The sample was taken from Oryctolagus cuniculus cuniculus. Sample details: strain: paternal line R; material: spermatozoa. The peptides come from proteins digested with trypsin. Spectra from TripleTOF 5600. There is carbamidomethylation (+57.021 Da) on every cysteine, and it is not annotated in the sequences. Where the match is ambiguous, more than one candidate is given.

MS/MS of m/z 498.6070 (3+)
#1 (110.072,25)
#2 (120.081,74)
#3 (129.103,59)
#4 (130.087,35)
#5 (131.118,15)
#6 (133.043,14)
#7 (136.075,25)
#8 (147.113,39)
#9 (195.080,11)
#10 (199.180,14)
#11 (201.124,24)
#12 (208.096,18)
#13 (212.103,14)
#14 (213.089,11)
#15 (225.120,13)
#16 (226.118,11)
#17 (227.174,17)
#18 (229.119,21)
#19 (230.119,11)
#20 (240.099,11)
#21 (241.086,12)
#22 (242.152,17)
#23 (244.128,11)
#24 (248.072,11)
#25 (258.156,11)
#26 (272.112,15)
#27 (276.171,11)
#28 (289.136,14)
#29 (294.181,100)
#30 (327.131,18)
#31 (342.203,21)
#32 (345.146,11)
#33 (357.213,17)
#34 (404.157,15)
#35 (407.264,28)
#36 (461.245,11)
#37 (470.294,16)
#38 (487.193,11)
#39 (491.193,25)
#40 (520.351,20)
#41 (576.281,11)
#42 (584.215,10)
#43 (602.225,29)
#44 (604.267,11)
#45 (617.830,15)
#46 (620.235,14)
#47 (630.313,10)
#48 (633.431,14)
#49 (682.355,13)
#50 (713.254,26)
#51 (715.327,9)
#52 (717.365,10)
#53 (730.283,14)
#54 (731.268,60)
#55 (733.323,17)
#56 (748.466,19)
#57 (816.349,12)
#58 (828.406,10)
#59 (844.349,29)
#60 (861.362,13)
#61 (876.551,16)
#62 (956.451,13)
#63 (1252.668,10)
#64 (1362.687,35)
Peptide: LQESCKDILLFK
Match probability: 99%
Molecular formula: C67H112N16O20S | Calculated mass: 1492.7960 Da | Precursor mass error: +2.2 ppm | Matched intensity: 53%
Fragment ions: imm. F = 120.08; y1-18 = 129.10; y1-17 = 130.09; imm. C(cam) = 133.04; y1 = 147.11; b2-17 = 225.12; b2 = 242.15; y2-18 = 276.17; y2 = 294.18; int. DIL = 342.20; int. KDI = 357.21; int. CKD = 404.16; y3 = 407.26; int. KDIL = 470.29; int. SCKD = 491.19; y4 = 520.35; y10-18^2 = 617.83; y5 = 633.43; y11-17^2 = 682.36; y6 = 748.47; b7-17 = 844.35; b7 = 861.36; y7 = 876.55; b8-18 = 956.45; y10 = 1252.67; y11-18 = 1362.69